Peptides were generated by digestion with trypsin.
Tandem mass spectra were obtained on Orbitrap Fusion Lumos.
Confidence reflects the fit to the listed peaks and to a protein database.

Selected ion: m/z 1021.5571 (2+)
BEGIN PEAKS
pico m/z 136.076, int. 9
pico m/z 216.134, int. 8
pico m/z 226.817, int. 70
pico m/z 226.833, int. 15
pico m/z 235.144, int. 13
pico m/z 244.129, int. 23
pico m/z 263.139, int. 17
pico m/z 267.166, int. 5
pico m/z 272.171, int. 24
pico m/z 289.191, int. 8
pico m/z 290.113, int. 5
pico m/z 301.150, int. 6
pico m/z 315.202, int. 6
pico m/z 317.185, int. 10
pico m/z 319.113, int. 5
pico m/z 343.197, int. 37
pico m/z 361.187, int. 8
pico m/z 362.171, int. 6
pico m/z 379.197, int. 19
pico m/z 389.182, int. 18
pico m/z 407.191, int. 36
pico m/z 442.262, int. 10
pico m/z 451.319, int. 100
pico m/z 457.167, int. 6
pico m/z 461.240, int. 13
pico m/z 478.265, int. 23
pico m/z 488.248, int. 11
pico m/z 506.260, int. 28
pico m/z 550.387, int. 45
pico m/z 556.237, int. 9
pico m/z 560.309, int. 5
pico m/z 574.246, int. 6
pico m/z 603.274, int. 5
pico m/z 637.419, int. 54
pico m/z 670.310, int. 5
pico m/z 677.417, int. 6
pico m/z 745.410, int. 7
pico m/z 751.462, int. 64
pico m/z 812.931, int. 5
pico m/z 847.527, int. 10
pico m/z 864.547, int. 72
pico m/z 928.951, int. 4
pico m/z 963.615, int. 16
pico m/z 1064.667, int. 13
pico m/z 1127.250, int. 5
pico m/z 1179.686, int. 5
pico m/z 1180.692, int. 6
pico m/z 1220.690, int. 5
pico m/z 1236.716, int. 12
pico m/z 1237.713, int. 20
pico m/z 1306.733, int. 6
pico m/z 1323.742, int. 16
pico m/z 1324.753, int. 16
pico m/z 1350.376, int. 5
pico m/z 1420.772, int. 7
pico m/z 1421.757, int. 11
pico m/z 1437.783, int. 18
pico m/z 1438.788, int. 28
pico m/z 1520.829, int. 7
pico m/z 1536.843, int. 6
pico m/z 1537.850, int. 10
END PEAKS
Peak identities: 451.319 [y1 +K[TMTpro]], 550.387 [y2 +V], 637.419 [y3 +S], 751.462 [y4 +N], 864.547 [y5 +L], 963.615 [y6 +V], 1064.667 [y7 +T], 1179.686 [y8 +D], 1236.716 [y9 +G], 1323.742 [y10 +S], 1437.783 [y11 +N], 1536.843 [y12 +V], 263.139 [b2 +VY], 407.191 [b4 +SG], 506.260 [b5 +V], 847.527 [y5-NH3], 389.182 [b4-H2O], 488.248 [b5-H2O], 235.144 [a2], 379.197 [a4], 478.265 [a5], 244.129 [internal-SGV], 301.150 [internal-VNS], 343.197 [internal-SGVV], 136.076 [imm(Y)], 1180.692 [y8 isotope], 1324.753 [y10 isotope], 1438.788 [y11 isotope], 1537.850 [y12 isotope]
Top candidate: VYSGVVNSGDTVLNSVK[TMTpro]
How sure: very high, 99%
Modifications: a TMTpro tag on K17
Calculated mass: 2041.1016 Da
Precursor mass error: -1.0 ppm
Matched intensity: 70%
Bond coverage: 14 of 16
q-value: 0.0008
Observed mass: 2041.100 Da
Residues whose order the peaks leave open: V1-Y2, S3-G4